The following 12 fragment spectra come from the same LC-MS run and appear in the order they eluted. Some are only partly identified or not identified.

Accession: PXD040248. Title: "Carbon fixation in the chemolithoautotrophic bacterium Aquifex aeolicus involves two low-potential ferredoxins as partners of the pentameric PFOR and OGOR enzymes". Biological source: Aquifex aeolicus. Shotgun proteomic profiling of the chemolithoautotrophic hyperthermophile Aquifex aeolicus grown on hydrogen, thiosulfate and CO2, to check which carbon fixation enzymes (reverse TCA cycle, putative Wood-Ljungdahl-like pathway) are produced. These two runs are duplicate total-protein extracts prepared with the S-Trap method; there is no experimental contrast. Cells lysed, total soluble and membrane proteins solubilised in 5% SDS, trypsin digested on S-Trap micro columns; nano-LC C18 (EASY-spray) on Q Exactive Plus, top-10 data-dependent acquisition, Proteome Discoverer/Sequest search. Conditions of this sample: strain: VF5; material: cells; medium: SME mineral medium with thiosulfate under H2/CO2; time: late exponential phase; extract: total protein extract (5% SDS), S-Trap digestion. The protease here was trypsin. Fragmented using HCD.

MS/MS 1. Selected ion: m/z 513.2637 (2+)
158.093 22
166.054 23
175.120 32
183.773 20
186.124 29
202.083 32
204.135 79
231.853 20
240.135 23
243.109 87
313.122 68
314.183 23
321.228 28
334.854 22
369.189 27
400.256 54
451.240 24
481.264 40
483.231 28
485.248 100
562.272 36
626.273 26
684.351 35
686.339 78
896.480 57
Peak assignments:
- y2, 204.135
- y4, 400.256
- y6, 684.351
- b3, 243.109
- b6, 626.273
- y2-H2O, 186.124
- b6-CH4SO, 562.272
- p-CH4SO²⁺, 481.264
Ranked matches:
* AGNVHM[+15.9949]PVGK	90%
PTMs: oxidation on M6; Formula: C43H72N14O13S; Precursor mass error: +0.4 ppm; Matched intensity: 38%; Cleavages seen: 4 of 9; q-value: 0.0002; Taxon: Aquifex aeolicus; Observed mass: 1024.513 Da

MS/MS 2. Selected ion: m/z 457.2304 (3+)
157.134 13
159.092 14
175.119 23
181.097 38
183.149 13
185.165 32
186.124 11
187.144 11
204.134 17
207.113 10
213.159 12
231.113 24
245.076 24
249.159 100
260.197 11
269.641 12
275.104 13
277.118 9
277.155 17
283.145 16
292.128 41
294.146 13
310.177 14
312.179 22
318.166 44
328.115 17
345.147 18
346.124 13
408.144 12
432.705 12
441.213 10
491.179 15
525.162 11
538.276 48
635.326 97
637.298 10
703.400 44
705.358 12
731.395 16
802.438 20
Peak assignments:
- y1, 175.119
- y2, 312.179
- y3, 441.213
- y4, 538.276
- y4²⁺, 269.641
- y5, 635.326
- y5²⁺, 318.166
- b2, 277.155
- y6-NH3, 731.395
- a2, 249.159
- int(DE), 245.076
- int(DET-H2O), 328.115
- int(DET), 346.124
Ranked matches:
* IYDETLPPEHR	99%
PTMs: none; Formula: C61H92N16O20; Precursor mass error: +1.5 ppm; Matched intensity: 49%; Cleavages seen: 6 of 10; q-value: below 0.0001; Taxon: Aquifex aeolicus; Observed mass: 1368.669 Da

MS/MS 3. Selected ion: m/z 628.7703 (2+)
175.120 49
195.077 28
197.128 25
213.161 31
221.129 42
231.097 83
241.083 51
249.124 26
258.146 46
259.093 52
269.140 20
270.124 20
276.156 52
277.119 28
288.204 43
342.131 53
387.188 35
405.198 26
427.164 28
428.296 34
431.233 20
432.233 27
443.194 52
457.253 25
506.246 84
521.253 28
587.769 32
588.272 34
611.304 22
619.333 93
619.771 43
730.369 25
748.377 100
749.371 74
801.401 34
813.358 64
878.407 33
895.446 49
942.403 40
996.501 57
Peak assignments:
- y1, 175.120
- y4, 521.253
- y6, 813.358
- y7, 942.403
- y4-CH4SO, 457.253
- b3-NH3, 427.164
- p-H2O²⁺, 619.771
Ranked matches:
* QWEYEAM[+15.9949]QR	90%
PTMs: oxidation on M7; Formula: C54H77N15O18S; Precursor mass error: -2.5 ppm; Matched intensity: 16%; Cleavages seen: 4 of 8; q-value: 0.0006; Taxon: Aquifex aeolicus; Observed mass: 1255.526 Da
Probably mixed in: EETFELTEEK/2 at m/z 627.79, with b2 259.093, y2 276.156, y3 405.198, y4 506.246, y5 619.333, y6 748.377, y7 895.446

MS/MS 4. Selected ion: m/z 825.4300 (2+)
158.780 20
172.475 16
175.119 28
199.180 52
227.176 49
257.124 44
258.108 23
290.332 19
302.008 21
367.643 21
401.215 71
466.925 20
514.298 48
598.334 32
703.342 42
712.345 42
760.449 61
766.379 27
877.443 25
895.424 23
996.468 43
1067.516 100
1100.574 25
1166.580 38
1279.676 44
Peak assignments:
- y1, 175.119
- y3, 401.215
- y4, 514.298
- y6, 766.379
- y7, 895.424
- y8, 996.468
- y9, 1067.516
- y10, 1166.580
- y12²⁺, 712.345
- b2, 227.176
- y12-H2O²⁺, 703.342
- a2, 199.180
- int(EQ), 258.108
Ranked matches:
* LIEQVATEHDLPER	99%
PTMs: none; Formula: C71H116N20O25; Precursor mass error: +2.1 ppm; Matched intensity: 63%; Cleavages seen: 9 of 13; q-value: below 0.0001; Taxon: Aquifex aeolicus; Observed mass: 1648.845 Da

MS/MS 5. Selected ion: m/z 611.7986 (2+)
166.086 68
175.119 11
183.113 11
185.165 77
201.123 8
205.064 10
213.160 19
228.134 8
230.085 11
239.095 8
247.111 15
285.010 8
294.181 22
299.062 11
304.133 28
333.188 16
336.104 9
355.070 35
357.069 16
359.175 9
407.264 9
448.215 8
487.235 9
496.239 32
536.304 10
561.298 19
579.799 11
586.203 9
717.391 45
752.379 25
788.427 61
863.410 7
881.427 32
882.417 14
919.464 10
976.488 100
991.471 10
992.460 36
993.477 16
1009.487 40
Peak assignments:
- y1, 175.119
- y3, 333.188
- y4, 448.215
- y5, 561.298
- y7, 717.391
- y8, 788.427
- y9, 919.464
- y10, 976.488
- b2, 247.111
- b3, 304.133
- b2-CH4SO, 183.113
- p-CH4SO²⁺, 579.799
- int(AGV), 228.134
- int(M[+15.9949]GM), 336.104
- int(MAGV), 359.175
Ranked matches:
* VM[+15.9949]GMAGVLDSAR	99%
PTMs: oxidation on M2; Formula: C49H87N15O17S2; Precursor mass error: -1.6 ppm; Matched intensity: 40%; Cleavages seen: 8 of 11; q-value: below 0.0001; Taxon: Aquifex aeolicus; Observed mass: 1221.583 Da
Probably mixed in: LVQESEEIFK/2 at m/z 611.32, with b2 213.160, y2 294.181, y3 407.264, y4 536.304, y6 752.379, y7 881.427, y8 1009.487

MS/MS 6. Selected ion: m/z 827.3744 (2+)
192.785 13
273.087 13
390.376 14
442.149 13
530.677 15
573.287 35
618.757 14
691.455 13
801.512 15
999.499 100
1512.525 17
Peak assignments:
- y5, 573.287
- y9, 999.499
- b3, 442.149
Ranked matches:
* M[+15.9949]FM[+15.9949]NVPEVTPEEAK	60%
Observed mass: 1652.734 Da

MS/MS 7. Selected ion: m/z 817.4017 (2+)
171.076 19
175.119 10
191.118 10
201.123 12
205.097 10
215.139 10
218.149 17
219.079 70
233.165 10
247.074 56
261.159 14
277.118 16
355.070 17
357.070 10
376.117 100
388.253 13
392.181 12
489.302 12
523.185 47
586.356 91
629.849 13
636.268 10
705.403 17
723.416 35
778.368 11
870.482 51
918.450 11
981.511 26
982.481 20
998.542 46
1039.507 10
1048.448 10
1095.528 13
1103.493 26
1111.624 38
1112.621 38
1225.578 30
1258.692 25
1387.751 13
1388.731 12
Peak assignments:
- y2, 218.149
- y4, 388.253
- y5, 489.302
- y6, 586.356
- y7, 723.416
- y8, 870.482
- y9, 998.542
- y10, 1111.624
- y11, 1258.692
- y11²⁺, 629.849
- b2, 247.074
- b3, 376.117
- b4, 523.185
- b5, 636.268
- b8, 1048.448
- y2-NH3, 201.123
- y7-H2O, 705.403
- y9-NH3, 981.511
- a2, 219.079
- int(FI-CO), 233.165
- int(FI), 261.159
- int(EF), 277.118
- y10 13C, 1112.621
Ranked matches:
* DMEFIQFHPTGLAK	90%
PTMs: none; Formula: C75H112N18O21S; Precursor mass error: -5.0 ppm; Matched intensity: 76%; Cleavages seen: 10 of 13; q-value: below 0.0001; Taxon: Aquifex aeolicus; Observed mass: 1632.789 Da

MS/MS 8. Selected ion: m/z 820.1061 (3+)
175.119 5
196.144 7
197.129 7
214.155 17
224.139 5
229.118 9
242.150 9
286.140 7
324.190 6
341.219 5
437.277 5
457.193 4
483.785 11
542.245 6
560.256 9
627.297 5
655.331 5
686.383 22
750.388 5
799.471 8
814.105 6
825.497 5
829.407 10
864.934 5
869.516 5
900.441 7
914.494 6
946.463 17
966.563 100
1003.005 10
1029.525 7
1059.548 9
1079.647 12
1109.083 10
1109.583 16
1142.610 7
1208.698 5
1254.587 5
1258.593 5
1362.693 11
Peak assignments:
- y1, 175.119
- y6, 686.383
- y7, 799.471
- y8, 914.494
- y9, 1029.525
- y10, 1142.610
- y12, 1362.693
- y15²⁺, 829.407
- y16²⁺, 864.934
- y17²⁺, 946.463
- y18²⁺, 1003.005
- y19²⁺, 1059.548
- y20²⁺, 1109.083
- b2, 242.150
- b3, 341.219
- b2-H2O, 224.139
- b3-NH3, 324.190
- b4-NH3, 437.277
- a2, 214.155
- p-H2O³⁺, 814.105
- int(PV), 197.129
- int(LD), 229.118
- y20²⁺ 13C, 1109.583
Ranked matches:
* QIVLIYAGTHGYLDDIPVESVR	99%
PTMs: none; Formula: C112H176N28O34; Precursor mass error: +2.5 ppm; Matched intensity: 51%; Cleavages seen: 13 of 21; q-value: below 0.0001; Taxon: Aquifex aeolicus; Observed mass: 2457.296 Da

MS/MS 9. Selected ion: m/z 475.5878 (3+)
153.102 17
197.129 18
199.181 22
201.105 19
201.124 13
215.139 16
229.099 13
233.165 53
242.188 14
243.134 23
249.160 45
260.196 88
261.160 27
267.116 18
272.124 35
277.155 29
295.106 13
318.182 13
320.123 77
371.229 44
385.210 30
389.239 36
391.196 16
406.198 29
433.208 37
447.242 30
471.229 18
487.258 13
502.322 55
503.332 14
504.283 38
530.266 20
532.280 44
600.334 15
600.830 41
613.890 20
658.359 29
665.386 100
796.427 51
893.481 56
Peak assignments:
- y2, 260.196
- y3, 389.239
- y4, 502.322
- y5, 665.386
- y6, 796.427
- y7, 893.481
- y7²⁺, 447.242
- b2, 261.160
- b3, 318.182
- b4, 433.208
- b5, 532.280
- y2-H2O, 242.188
- y3-H2O, 371.229
- a2, 233.165
- a5, 504.283
- int(VP), 197.129
- int(PM-CO), 201.105
- int(IE-CO), 215.139
- int(PM), 229.099
- int(IE), 243.134
- int(YI-CO), 249.160
- int(GDV), 272.124
- int(YI), 277.155
- int(FGD), 320.123
- int(YIE), 406.198
Ranked matches:
* LFGDVPMYIELK	99%
PTMs: none; Formula: C68H105N13O18S; Precursor mass error: -0.4 ppm; Matched intensity: 77%; Cleavages seen: 9 of 11; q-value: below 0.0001; Taxon: Aquifex aeolicus; Observed mass: 1423.742 Da

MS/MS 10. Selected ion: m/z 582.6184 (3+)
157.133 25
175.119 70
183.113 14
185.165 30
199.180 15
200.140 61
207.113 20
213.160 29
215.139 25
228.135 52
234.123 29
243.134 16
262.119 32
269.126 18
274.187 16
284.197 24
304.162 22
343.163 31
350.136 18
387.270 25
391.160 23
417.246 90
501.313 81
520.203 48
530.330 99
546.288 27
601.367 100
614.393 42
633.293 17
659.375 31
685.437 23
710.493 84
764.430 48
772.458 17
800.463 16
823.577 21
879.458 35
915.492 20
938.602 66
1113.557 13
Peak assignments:
- y1, 175.119
- y2, 304.162
- y3, 417.246
- y4, 530.330
- y5, 601.367
- y6, 764.430
- y7, 879.458
- y9, 1113.557
- b2, 262.119
- b3, 391.160
- b4, 520.203
- b5, 633.293
- a2, 234.123
- int(EI-CO), 215.139
- int(EI), 243.134
- int(SFD), 350.136
Ranked matches:
* NFEEISFDYAILER	99%
PTMs: none; Formula: C80H116N18O26; Precursor mass error: +1.5 ppm; Matched intensity: 46%; Cleavages seen: 11 of 13; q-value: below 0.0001; Taxon: Aquifex aeolicus; Observed mass: 1744.833 Da
Probably mixed in: VLAIQGTFDDALNIVR/3 at m/z 582.32, with b2 213.160, y2 274.187, b3 284.197, y3 387.270, y4 501.313, y6 685.437, y7 800.463, y8 915.492

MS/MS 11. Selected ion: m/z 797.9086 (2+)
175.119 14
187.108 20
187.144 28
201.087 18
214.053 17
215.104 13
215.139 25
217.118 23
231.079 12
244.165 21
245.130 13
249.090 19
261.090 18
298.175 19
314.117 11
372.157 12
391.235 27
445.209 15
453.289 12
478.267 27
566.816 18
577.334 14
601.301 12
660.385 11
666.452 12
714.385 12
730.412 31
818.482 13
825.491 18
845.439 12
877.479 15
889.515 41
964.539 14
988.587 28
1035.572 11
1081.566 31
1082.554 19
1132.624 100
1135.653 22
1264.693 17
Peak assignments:
- y7, 730.412
- y8, 877.479
- y10, 1081.566
- b2, 215.104
- a2, 187.108
Ranked matches:
* DVEGLGFFGDVVNVK	90%
PTMs: none; Formula: C73H111N17O23; Precursor mass error: -0.8 ppm; Matched intensity: 13%; Cleavages seen: 4 of 14; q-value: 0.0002; Taxon: Aquifex aeolicus; Observed mass: 1593.803 Da

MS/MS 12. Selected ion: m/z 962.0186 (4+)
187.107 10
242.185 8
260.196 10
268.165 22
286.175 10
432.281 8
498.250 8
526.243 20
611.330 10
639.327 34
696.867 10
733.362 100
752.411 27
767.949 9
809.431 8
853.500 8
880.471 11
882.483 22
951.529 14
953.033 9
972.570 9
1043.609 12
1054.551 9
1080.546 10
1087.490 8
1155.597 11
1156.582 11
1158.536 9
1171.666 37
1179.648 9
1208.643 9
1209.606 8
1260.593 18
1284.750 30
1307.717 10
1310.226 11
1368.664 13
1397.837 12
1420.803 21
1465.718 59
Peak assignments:
- y2, 260.196
- y10, 1054.551
- y11, 1155.597
- y17²⁺, 882.483
- y24²⁺, 1310.226
- b2, 187.107
- b3, 286.175
- y2-H2O, 242.185
- b3-H2O, 268.165
Ranked matches:
* VSVIEDFDAHLPQFLELKPDVLAITGDHSTPSILK	60%
Observed mass: 3844.045 Da